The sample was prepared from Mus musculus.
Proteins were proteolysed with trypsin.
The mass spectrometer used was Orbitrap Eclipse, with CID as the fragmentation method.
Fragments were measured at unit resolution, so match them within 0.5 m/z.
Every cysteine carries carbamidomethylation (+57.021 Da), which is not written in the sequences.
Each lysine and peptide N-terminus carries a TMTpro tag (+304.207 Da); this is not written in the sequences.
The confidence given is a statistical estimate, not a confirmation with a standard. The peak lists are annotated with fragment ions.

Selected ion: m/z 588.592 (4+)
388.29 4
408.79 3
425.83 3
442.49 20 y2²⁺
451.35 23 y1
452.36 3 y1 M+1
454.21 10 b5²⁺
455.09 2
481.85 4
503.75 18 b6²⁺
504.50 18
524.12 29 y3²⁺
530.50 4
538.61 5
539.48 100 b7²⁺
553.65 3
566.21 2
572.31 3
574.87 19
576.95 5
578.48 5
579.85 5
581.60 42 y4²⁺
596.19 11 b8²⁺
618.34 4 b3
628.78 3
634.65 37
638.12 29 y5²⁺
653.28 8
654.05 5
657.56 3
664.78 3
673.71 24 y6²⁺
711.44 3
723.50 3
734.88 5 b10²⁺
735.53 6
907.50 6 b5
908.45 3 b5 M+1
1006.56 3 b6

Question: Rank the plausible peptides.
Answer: EAICEVALDYKK (99%)

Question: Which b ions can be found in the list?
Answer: b3, b5, b6, b7, b8 and b10.